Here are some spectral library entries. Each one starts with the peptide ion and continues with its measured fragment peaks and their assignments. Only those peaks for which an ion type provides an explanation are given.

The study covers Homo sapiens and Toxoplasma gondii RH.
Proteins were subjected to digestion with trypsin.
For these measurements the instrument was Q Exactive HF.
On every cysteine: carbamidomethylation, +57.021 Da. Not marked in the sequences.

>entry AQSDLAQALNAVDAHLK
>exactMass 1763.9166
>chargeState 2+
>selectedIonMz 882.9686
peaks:
200.104 : 8 "b2"
316.151 : 7 "int(SDL)"
384.150 : 6 "b4-H2O"
387.189 : 7 "int(SDLA)"
397.256 : 12 "y3"
402.163 : 9 "b4"
468.295 : 18 "y4"
487.253 : 6 "a5"
515.245 : 10 "b5"
568.274 : 6 "b6-H2O"
583.321 : 23 "y5"
586.284 : 10 "b6"
682.392 : 14 "y6"
696.330 : 6 "b7-H2O"
714.341 : 3 "b7"
753.429 : 20 "y7"
767.366 : 4 "b8-H2O"
785.380 : 5 "b8"
850.442 : 8 "y8-NH3"
867.471 : 47 "y8"
980.554 : 62 "y9"
1051.591 : 100 "y10"
1162.629 : 55 "y11-NH3"
1179.652 : 59 "y11"
1250.688 : 95 "y12"
1363.766 : 17 "y13"
1565.832 : 43 "y15"
ID confidence: confident, 99%

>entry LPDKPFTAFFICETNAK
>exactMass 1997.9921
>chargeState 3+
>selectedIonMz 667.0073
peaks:
120.081 : 13 "imm. F"
129.103 : 4 "y1-H2O"
147.113 : 3 "y1"
332.193 : 5 "y3"
341.184 : 6 "b6-NH3²⁺"
417.216 : 5 "int(PFTA)"
433.241 : 14 "y4"
454.267 : 3 "b4"
488.250 : 8 "int(DKPF)"
562.285 : 19 "y5"
686.347 : 7 "int(PDKPFT)"
722.313 : 100 "y6"
835.398 : 62 "y7"
870.469 : 28 "b8"
982.465 : 59 "y8"
1017.533 : 48 "b9"
1164.601 : 25 "b10"
ID confidence: confident, 99%

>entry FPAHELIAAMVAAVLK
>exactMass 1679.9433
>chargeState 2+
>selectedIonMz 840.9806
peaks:
260.197 : 10 "y2"
359.265 : 4 "y3"
425.231 : 7 "a4"
430.303 : 10 "y4"
435.199 : 8 "int(PAHE)"
453.225 : 6 "b4"
475.759 : 11 "b9²⁺"
501.341 : 7 "y5"
541.279 : 16 "b10²⁺"
548.286 : 9 "int(PAHEL)"
590.813 : 16 "b11²⁺"
626.331 : 9 "b12²⁺"
661.370 : 7 "int(PAHELI)"
667.358 : 8 "a6"
683.401 : 13 "y13²⁺"
695.353 : 20 "b6"
780.436 : 5 "a7"
802.477 : 16 "y8"
808.440 : 17 "b7"
873.526 : 28 "y9"
879.473 : 17 "b8"
932.507 : 4 "b9-H2O"
950.511 : 75 "b9"
986.618 : 31 "y10"
1081.553 : 100 "b10"
1099.699 : 52 "y11"
1180.615 : 31 "b11"
1228.739 : 35 "y12"
1251.662 : 25 "b12"
1322.696 : 36 "b13"
1436.821 : 17 "y14"
ID confidence: confident, 99%